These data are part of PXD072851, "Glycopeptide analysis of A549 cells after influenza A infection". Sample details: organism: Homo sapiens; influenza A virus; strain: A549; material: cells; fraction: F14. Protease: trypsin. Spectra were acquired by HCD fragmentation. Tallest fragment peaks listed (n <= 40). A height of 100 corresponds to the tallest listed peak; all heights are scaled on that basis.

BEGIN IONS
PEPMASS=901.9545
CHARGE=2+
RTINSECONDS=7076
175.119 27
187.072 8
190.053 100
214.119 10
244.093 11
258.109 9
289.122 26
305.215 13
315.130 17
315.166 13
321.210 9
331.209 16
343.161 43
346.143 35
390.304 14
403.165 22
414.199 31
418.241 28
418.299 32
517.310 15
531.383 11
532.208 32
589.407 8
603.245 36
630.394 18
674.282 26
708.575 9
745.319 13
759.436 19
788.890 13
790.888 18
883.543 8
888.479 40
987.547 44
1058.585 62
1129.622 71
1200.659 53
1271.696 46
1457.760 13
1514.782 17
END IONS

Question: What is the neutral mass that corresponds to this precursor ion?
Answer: 1801.894 Da, where the mass equals 2 times (m/z − 1.00728).

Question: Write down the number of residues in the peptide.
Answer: It contains 18 residues.

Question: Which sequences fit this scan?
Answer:
#1 [+42.0106]-M[+15.9949]VGGEAAAAVEELVSGVR: 99%

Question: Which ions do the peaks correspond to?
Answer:
175.119 → y(1)
187.072 → internal-GE
190.053 → b(1)
214.119 → internal-VGG
244.093 → internal-GGE
258.109 → internal-GEA
289.122 → b(2)
315.130 → internal-GGEA
331.209 → y(3)
343.161 → internal-VGGE
346.143 → b(3)
403.165 → b(4)
418.241 → y(4)
517.310 → y(5)
532.208 → b(5)
603.245 → b(6)
630.394 → y(6)
674.282 → b(7)
745.319 → b(8)
759.436 → y(7)
888.479 → y(8)
987.547 → y(9)
1058.585 → y(10)
1129.622 → y(11)
1200.659 → y(12)
1271.696 → y(13)
1457.760 → y(15)
1514.782 → y(16)

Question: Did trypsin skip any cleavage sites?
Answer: Missed sites: 0.

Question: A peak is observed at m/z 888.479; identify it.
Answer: mz=888.479; ion=y(8); description=the last 8 residues (EELVSGVR), charge 1+

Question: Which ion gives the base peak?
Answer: At m/z 190.053 the ion is b(1), which denotes the first residue (M), charge 1+.